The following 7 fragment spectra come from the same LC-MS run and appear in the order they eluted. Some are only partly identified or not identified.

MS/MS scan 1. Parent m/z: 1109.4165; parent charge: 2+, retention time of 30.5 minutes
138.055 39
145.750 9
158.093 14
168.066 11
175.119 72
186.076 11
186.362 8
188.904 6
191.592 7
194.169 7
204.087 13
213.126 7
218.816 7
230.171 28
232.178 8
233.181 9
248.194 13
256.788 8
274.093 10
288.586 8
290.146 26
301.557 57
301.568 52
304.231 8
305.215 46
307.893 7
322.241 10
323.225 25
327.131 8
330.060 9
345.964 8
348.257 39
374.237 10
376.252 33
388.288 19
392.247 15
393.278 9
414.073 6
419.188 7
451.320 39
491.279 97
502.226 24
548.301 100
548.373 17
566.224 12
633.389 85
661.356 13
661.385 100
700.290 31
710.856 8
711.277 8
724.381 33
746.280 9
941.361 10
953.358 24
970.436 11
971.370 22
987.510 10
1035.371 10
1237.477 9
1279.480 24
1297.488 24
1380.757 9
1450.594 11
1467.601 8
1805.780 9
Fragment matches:
m/z 175.119: y1 +R
m/z 290.146: y2 +D
m/z 419.188: y3 +E
m/z 566.224: y4 +M[+15.9949]
m/z 376.252: b1 +[+304.2071]-A
m/z 491.279: b2 +D
m/z 548.301: b3 +G
m/z 661.385: b4 +I
m/z 987.510: b7 +PND
m/z 158.093: y1-NH3
m/z 502.226: y4-CH4SO
m/z 348.257: a1
m/z 633.389: a4
m/z 327.131: internal-PND
m/z 305.215: tag ion
What it could be:
1) [+304.2071]-ADGIPNDS[+79.9663]S[+79.9663]DSEM[+15.9949]EDR | 40%
2) [+304.2071]-ADGIPNDS[+79.9663]SDS[+79.9663]EM[+15.9949]EDR | 35%
3) [+304.2071]-ADGIPNDSS[+79.9663]DS[+79.9663]EM[+15.9949]EDR | 25%
The peaks do not settle the modification site.
Protein: 3'-5' RNA helicase YTHDC2 (Ythdc2, B2RR83)
Taxon: Mus musculus
Observed mass: 2216.818 Da

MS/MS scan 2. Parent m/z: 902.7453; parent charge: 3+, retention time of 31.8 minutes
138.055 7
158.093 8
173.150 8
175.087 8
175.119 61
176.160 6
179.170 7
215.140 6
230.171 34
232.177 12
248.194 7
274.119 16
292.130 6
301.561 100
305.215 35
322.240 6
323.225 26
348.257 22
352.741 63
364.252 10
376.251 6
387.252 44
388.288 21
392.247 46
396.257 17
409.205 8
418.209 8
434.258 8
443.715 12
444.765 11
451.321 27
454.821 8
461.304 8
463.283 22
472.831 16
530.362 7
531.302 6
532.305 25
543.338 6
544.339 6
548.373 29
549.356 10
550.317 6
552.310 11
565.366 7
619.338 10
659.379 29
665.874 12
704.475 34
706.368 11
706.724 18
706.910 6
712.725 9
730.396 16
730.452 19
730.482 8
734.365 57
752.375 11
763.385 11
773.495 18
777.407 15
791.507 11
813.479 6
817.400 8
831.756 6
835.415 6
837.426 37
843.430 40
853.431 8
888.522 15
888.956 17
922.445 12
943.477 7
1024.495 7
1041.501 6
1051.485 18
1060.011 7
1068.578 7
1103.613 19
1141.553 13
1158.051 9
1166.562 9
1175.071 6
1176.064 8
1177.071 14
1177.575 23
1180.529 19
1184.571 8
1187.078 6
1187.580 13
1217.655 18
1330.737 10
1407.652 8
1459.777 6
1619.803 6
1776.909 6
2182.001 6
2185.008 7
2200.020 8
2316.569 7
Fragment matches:
m/z 175.119: y1 +R
m/z 704.475: y3 +PK[+304.2071]
m/z 352.741: y3^2
m/z 392.247: b1 +[+304.2071]-S
m/z 463.283: b2 +A
m/z 550.317: b3 +S
m/z 158.093: y1-NH3
m/z 773.495: y4-H3PO4
m/z 387.252: y4-H3PO4^2
m/z 888.522: y5-H3PO4
m/z 444.765: y5-H3PO4^2
m/z 1103.613: y7-H3PO4
m/z 1184.571: y7-NH3
m/z 552.310: y7-H3PO4^2
m/z 1217.655: y8-H3PO4
m/z 1330.737: y9-H3PO4
m/z 665.874: y9-H3PO4^2
m/z 1459.777: y10-H3PO4
m/z 730.396: y10-H3PO4^2
m/z 1776.909: y13-H3PO4
m/z 888.956: y13-H3PO4^2
m/z 532.305: b3-H2O
m/z 619.338: b4-H3PO4
m/z 734.365: b5-H3PO4
m/z 835.415: b6-H3PO4
m/z 922.445: b7-H3PO4
m/z 1051.485: b8-H3PO4
m/z 1180.529: b9-H3PO4
m/z 1407.652: b11-H3PO4
m/z 364.252: a1
m/z 305.215: tag ion
What it could be:
1) [+304.2071]-SASS[+79.9663]DTSEELNSQDS[+79.9663]PK[+304.2071]R | 80%
2) [+304.2071]-SASSDTS[+79.9663]EELNSQDS[+79.9663]PK[+304.2071]R | 5%
3) [+304.2071]-SASSDT[+79.9663]SEELNSQDS[+79.9663]PK[+304.2071]R | 5%
4) [+304.2071]-SAS[+79.9663]SDTSEELNSQDS[+79.9663]PK[+304.2071]R | 5%
The peaks do not settle the modification site.
Protein: Na(+)/H(+) exchange regulatory cofactor NHE-RF1 (Nherf1, P70441)
Taxon: Mus musculus
Observed mass: 2705.214 Da

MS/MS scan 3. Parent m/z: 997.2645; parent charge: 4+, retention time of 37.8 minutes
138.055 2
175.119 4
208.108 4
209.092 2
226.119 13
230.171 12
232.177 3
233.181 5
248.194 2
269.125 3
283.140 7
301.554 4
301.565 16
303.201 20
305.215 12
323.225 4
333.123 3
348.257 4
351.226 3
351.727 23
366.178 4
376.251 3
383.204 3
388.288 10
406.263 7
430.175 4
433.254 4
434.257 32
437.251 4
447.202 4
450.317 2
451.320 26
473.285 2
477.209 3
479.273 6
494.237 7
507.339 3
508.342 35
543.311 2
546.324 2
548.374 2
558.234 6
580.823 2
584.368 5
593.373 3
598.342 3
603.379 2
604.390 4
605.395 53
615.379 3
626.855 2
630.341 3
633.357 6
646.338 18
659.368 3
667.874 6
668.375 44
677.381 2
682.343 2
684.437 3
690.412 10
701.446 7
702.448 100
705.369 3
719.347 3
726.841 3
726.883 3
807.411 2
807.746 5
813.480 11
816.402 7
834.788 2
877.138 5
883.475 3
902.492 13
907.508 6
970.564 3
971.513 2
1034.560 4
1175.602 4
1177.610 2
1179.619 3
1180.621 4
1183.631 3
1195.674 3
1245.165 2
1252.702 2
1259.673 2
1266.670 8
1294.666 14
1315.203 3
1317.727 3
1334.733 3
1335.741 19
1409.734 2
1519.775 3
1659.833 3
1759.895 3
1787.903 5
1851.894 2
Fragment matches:
m/z 451.320: y1 +K[+304.2071]
m/z 508.342: y2 +G
m/z 605.395: y3 +P
m/z 303.201: y3^2
m/z 702.448: y4 +P
m/z 351.727: y4^2
m/z 1034.560: y7 +GM[+15.9949]Q
m/z 1259.673: y9 +PQ
m/z 630.341: y9^2
m/z 434.257: b1 +[+304.2071]-E
m/z 646.338: b3 +PD
m/z 1252.702: b6 +SSK[+304.2071]
m/z 626.855: b6^2
m/z 684.437: y4-H2O
m/z 813.480: y5-NH3
m/z 970.564: y7-CH4SO
m/z 1195.674: y9-CH4SO
m/z 598.342: y9-CH4SO^2
m/z 1335.741: b7-H3PO4
m/z 668.375: b7-H3PO4^2
m/z 907.508: b11-H3PO4^2
m/z 1315.203: b20-H3PO4^2
m/z 406.263: a1
m/z 226.119: internal-PQ
m/z 269.125: internal-GGPG
m/z 283.140: internal-PQG
m/z 333.123: internal-QGM[+15.9949]
m/z 430.175: internal-PQGM[+15.9949]
m/z 479.273: internal-PPQR
m/z 494.237: internal-PQGGPG
m/z 558.234: internal-PQGM[+15.9949]Q
m/z 305.215: tag ion
What it could be:
1) [+304.2071]-EPDSSK[+304.2071]T[+79.9663]PPQRPPPQGGPGQPQGM[+15.9949]QPPGK[+304.2071] | 90%
Modified residues: a TMTpro tag on the N-terminus, a TMTpro tag on K6, phosphorylation on T7, oxidation on M24 and a TMTpro tag on K29
Protein: Synapsin-2 (Syn2, Q64332)
Taxon: Mus musculus
Observed mass: 3985.029 Da

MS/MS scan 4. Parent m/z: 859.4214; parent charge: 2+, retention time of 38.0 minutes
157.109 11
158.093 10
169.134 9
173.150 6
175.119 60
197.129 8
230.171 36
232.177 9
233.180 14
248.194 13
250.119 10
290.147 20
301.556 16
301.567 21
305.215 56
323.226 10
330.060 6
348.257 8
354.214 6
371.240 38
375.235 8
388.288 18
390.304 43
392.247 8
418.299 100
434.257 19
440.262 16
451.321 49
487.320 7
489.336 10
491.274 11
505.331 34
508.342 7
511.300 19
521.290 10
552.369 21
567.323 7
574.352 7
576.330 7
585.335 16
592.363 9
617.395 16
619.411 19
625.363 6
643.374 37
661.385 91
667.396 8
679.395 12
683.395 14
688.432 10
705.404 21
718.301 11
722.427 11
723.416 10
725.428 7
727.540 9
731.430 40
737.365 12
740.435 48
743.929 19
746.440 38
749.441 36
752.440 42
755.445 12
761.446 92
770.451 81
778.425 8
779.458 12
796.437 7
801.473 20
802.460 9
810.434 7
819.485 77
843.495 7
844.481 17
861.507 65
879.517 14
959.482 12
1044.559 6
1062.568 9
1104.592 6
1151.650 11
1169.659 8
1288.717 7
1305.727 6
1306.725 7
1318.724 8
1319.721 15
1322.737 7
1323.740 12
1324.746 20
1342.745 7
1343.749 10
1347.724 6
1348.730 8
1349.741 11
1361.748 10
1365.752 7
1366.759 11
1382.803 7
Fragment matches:
m/z 175.119: y1 +R
m/z 371.240: y3 +PV
m/z 959.482: y8
m/z 418.299: b1 +[+304.2071]-L
m/z 505.331: b2 +S
m/z 592.363: b3 +S
m/z 157.109: y1-H2O
m/z 158.093: y1-NH3
m/z 354.214: y3-NH3
m/z 440.262: y4-H3PO4
m/z 511.300: y5-H3PO4
m/z 667.396: y6-H3PO4
m/z 861.507: y8-H3PO4
m/z 487.320: b2-H2O
m/z 574.352: b3-H2O
m/z 661.385: b4-H3PO4
m/z 390.304: a1
m/z 810.434: precursor-H3PO4^2
m/z 305.215: tag ion
What it could be:
1) [+304.2071]-LSSS[+79.9663]PPRAS[+79.9663]PVR | 99%
Modified residues: a TMTpro tag on the N-terminus, phosphorylation on S4 and phosphorylation on S9
Protein: Ubiquitin carboxyl-terminal hydrolase 20 (Usp20, Q8C6M1)
Taxon: Mus musculus
Observed mass: 1716.828 Da

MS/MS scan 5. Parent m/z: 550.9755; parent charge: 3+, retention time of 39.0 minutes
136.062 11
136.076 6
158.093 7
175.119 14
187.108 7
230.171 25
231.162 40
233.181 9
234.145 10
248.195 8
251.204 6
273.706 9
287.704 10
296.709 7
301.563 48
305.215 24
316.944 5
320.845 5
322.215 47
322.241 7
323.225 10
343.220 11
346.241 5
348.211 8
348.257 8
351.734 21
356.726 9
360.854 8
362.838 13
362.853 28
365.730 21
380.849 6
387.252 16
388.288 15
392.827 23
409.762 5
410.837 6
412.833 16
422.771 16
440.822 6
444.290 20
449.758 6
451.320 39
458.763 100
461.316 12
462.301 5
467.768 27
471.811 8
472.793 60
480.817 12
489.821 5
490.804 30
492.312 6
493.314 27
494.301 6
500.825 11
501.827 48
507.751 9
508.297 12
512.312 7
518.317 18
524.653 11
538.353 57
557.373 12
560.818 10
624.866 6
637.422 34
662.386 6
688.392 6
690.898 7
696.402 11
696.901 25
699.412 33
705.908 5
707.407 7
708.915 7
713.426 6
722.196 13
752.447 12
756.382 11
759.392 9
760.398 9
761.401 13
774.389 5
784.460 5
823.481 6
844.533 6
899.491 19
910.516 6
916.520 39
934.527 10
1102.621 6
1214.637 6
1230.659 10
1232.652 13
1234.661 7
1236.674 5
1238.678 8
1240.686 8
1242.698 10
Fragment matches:
m/z 451.320: y1 +K[+304.2071]
m/z 538.353: y2 +S
m/z 637.422: y3 +V
m/z 752.447: y4 +D
m/z 823.481: y5 +A
m/z 910.516: y6 +S
m/z 461.316: b1 +[+304.2071]-R
m/z 231.162: b1^2
m/z 287.704: b2^2 +L
m/z 507.751: b6^2
m/z 557.373: b2-NH3
m/z 322.215: b3-H3PO4^2
m/z 365.730: b4-H3PO4^2
m/z 916.520: b6-H3PO4
m/z 458.763: b6-H3PO4^2
m/z 508.297: b7-H3PO4^2
m/z 1102.621: b8-H3PO4
m/z 518.317: precursor-H3PO4^3
m/z 305.215: tag ion
What it could be:
1) [+304.2071]-RLS[+79.9663]SADVSK[+304.2071] | 98%
Modified residues: a TMTpro tag on the N-terminus, phosphorylation on S3 and a TMTpro tag on K9
Protein: Syntaxin-binding protein 5-like (Stxbp5l, Q5DQR4)
Taxon: Mus musculus
Observed mass: 1649.905 Da

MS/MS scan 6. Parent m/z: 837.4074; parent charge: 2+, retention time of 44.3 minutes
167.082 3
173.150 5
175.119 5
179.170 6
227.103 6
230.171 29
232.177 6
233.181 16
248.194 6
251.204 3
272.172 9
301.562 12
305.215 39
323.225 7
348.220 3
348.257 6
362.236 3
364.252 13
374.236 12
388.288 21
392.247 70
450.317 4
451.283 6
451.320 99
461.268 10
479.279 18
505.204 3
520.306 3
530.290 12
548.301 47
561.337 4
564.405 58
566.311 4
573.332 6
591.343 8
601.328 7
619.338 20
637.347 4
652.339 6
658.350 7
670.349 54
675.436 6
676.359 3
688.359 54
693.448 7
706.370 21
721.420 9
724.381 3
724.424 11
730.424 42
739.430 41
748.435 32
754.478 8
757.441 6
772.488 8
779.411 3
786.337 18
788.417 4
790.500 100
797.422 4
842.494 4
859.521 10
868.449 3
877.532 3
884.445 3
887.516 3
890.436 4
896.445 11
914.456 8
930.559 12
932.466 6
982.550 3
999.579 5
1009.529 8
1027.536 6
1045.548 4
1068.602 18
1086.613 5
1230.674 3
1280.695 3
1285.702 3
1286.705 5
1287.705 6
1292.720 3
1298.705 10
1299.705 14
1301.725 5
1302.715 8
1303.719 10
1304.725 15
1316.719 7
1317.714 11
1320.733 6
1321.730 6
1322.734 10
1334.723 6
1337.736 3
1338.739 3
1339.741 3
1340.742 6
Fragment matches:
m/z 451.320: y1 +K[+304.2071]
m/z 564.405: y2 +L
m/z 693.448: y3 +E
m/z 790.500: y4 +P
m/z 392.247: b1 +[+304.2071]-S
m/z 479.279: b2 +S
m/z 675.436: y3-H2O
m/z 772.488: y4-H2O
m/z 859.521: y5-H3PO4
m/z 930.559: y6-H3PO4
m/z 461.268: b2-H2O
m/z 548.301: b3-H3PO4
m/z 619.338: b4-H3PO4
m/z 786.337: b5-H3PO4
m/z 364.252: a1
m/z 451.283: a2
m/z 788.417: precursor-H3PO4^2
m/z 305.215: tag ion
What it could be:
1) [+304.2071]-SSS[+79.9663]AS[+79.9663]PELK[+304.2071] | 99%
Modified residues: a TMTpro tag on the N-terminus, phosphorylation on S3, phosphorylation on S5 and a TMTpro tag on K9
Protein: Serine/arginine repetitive matrix protein 2 (Srrm2, Q8BTI8)
Taxon: Mus musculus
Observed mass: 1672.800 Da

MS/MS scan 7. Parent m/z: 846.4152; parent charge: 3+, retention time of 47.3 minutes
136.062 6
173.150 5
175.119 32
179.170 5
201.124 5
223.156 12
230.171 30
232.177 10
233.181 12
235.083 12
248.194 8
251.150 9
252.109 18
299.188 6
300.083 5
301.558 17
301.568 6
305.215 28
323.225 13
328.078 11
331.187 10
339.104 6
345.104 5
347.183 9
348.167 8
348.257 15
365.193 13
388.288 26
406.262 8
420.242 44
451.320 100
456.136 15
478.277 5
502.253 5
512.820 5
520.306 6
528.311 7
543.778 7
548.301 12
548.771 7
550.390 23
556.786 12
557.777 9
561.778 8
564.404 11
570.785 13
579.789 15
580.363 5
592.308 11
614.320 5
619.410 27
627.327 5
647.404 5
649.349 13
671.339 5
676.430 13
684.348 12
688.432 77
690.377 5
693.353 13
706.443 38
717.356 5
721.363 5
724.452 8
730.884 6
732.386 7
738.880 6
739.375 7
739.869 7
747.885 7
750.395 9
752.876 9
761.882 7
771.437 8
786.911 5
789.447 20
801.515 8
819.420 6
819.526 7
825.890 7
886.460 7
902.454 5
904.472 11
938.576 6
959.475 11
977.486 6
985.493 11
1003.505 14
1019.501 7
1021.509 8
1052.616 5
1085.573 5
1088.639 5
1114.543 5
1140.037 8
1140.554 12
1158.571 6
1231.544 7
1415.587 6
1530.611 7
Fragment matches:
m/z 451.320: y1 +K[+304.2071]
m/z 550.390: y2 +V
m/z 420.242: b1 +[+304.2071]-D
m/z 548.301: b2 +Q
m/z 649.349: b3 +T
m/z 750.395: b4 +T
m/z 619.410: y3-H3PO4
m/z 706.443: y4-H3PO4
m/z 819.526: y5-H3PO4
m/z 732.386: b4-H2O
m/z 819.420: b5-H3PO4
m/z 1021.509: b7-H3PO4
m/z 1158.571: b8-H3PO4
m/z 579.789: b8-H3PO4^2
m/z 693.353: b10-H3PO4^2
m/z 761.882: b11-H3PO4^2
m/z 520.306: a2
m/z 365.193: internal-HIN
m/z 478.277: internal-INHI
m/z 502.253: internal-HINH
m/z 305.215: tag ion
What it could be:
1) [+304.2071]-DQTTS[+79.9663]TTHINHISS[+79.9663]VK[+304.2071] | 35%
2) [+304.2071]-DQTTSTT[+79.9663]HINHISS[+79.9663]VK[+304.2071] | 35%
3) [+304.2071]-DQTTST[+79.9663]THINHISS[+79.9663]VK[+304.2071] | 20%
The peaks do not settle the modification site.
Protein: Protein FAM171B (Fam171b, Q14CH0)
Taxon: Mus musculus
Observed mass: 2536.224 Da

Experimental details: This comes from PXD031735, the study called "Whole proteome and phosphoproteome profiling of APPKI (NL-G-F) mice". Organism of origin: Mus musculus. Brains lysed, digested, labeled with 16 TMT tags and pooled; basic pH RP fractionation, 95% phosphopeptide enrichment and 5% whole proteome; nano-LC 2.5 h (proteome) or 4 h (phospho) gradient on Q Exactive HF. Recorded for this sample: material: brain. The peptides result from digestion with trypsin. Acquisition: HCD on Q Exactive HF.